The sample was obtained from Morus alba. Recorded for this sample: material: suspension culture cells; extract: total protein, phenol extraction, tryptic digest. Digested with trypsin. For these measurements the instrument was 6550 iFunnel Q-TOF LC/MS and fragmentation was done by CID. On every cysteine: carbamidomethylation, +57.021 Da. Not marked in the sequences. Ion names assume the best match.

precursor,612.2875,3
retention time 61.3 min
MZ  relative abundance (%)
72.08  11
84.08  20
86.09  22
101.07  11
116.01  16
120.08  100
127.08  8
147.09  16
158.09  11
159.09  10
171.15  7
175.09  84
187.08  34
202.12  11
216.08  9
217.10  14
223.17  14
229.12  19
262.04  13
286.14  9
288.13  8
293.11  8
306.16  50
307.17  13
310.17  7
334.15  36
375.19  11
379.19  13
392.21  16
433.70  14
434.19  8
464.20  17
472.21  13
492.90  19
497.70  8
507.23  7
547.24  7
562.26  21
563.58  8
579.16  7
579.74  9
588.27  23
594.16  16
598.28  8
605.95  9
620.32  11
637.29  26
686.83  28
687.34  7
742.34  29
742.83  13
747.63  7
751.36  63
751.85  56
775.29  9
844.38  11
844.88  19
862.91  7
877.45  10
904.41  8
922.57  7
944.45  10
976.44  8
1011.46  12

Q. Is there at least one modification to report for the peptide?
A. No.

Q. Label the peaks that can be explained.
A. y_4 = 392.21 | y_5 +D = 507.23 | y_6 +I = 620.32 | y_12++ = 637.29 | y_13++ +V = 686.83 | y_14++ +E = 751.36 | y_15++ +W = 844.38 | b_2 +FW = 334.15 | b_4 +EV = 562.26 | b_15++ = 844.88 | y_4-NH3 = 375.19 | y_14-H2O++ = 742.34 | y_14-NH3++ = 742.83 | a_2 = 306.16 | int. EV = 229.12 | int. GID = 286.14 | imm. V = 72.08 | imm. L/I = 86.09 | imm. F = 120.08 | imm. W = 159.09

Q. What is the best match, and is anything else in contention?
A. FWEVVCAEHGIDSTGK 99%

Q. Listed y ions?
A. y4, y5, y6, y12, y13, y14 and y15.

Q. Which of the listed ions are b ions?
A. b2, b4 and b15.

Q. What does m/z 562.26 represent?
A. Ion: b_4. m/z: 562.26. Corresponds to the first 4 residues (FWEV), charge 1+.